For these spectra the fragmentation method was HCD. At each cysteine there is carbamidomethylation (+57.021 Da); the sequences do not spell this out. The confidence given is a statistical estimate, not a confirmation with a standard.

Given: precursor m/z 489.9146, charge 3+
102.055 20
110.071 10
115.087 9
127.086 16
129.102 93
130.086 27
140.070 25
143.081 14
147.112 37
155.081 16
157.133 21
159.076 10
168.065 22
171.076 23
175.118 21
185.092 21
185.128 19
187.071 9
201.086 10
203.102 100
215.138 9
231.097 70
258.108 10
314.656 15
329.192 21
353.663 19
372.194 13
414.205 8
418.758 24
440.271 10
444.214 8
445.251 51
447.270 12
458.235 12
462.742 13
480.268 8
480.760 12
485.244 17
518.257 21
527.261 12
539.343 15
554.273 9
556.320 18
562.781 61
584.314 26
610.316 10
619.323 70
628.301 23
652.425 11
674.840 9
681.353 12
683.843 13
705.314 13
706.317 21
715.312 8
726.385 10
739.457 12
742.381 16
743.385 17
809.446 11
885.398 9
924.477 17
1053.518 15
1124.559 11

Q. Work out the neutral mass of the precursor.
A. The neutral mass is 1466.722 Da, from (m/z − 1.00728) × 3.

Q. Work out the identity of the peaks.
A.
147.11	y1 +K
681.35	y5
809.45	y6 +K
924.48	y7 +D
462.74	y7++
1053.52	y8 +E
527.26	y8++
1124.56	y9 +A
562.78	y9++
619.32	y10++ +L
683.84	y11++ +E
231.10	b2 +TE
129.10	y1-H2O
130.09	y1-NH3
518.26	y8-H2O++
554.27	y9-NH3++
610.32	y10-H2O++
674.84	y11-H2O++
203.10	a2
102.06	immonium E

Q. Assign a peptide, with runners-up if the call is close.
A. TELAEDKENYKK (almost certain)

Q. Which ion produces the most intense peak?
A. You are looking at a2 at m/z 203.102, which corresponds to the first 2 residues (TE), charge 1+, minus CO.